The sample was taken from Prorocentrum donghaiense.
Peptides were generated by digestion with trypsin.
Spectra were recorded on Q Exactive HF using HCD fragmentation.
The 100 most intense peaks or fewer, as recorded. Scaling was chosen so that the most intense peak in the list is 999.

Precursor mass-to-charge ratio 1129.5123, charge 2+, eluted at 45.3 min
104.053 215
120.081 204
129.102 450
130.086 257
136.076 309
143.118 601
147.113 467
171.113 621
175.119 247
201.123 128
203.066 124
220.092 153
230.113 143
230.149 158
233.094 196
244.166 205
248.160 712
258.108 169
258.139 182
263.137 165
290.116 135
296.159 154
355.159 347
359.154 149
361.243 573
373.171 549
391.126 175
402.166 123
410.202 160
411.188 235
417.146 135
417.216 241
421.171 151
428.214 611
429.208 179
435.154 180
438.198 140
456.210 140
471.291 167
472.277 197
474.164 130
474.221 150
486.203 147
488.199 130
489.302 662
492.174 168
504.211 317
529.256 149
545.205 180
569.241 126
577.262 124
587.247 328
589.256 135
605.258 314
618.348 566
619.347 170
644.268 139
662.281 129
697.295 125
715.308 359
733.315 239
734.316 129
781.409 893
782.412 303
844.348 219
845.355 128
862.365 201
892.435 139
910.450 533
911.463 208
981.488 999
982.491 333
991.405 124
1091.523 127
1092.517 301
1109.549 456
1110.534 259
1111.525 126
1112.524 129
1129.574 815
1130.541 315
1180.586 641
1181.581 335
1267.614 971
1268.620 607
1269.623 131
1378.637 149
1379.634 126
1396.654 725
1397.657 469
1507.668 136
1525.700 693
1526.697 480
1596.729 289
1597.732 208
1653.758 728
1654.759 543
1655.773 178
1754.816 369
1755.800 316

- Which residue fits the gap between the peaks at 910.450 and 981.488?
  Delta = 71.038; match: alanine (A) (residue mass 71.037).

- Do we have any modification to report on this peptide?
  No reportable modification.

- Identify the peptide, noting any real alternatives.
  GLSDMTGAEESAQAEYEQLTK
Conf.: near certain

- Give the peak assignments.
  104.053: imm(M)
129.102: y1-H2O
130.086: y1-NH3
136.076: imm(Y)
143.118: a2
147.113: y1
171.113: b2
201.123: LS internal
203.066: SD internal
230.113: TGA internal
230.149: a3
233.094: MT internal
248.160: y2
258.108: EQ internal
290.116: MTG internal
355.159: b4-H2O
359.154: TGAE internal
361.243: y3
373.171: b4
421.171: YEQ internal
435.154: SDMT internal
471.291: y4-H2O
472.277: y4-NH3
486.203: b5-H2O
489.302: y4
504.211: b5
577.262: a6
587.247: b6-H2O
605.258: b6
618.348: y5
619.347: y5 M+1
644.268: b7-H2O
662.281: b7
715.308: b8-H2O
733.315: b8
734.316: b8 M+1
781.409: y6
782.412: y6 M+1
844.348: b9-H2O
845.355: b9-H2O M+1
862.365: b9
892.435: y7-H2O
910.450: y7
981.488: y8
982.491: y8 M+1
991.405: b10
1092.517: y9-NH3
1109.549: y9
1180.586: y10
1181.581: y10 M+1
1267.614: y11
1268.620: y11 M+1
1269.623: y11 M+2
1378.637: y12-H2O
1379.634: y12-H2O M+1
1396.654: y12
1397.657: y12 M+1
1525.700: y13
1526.697: y13 M+1
1596.729: y14
1597.732: y14 M+1
1653.758: y15
1654.759: y15 M+1
1655.773: y15 M+2
1754.816: y16

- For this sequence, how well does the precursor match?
  Theory gives m/z 1129.5101; the error is then +2.0 ppm.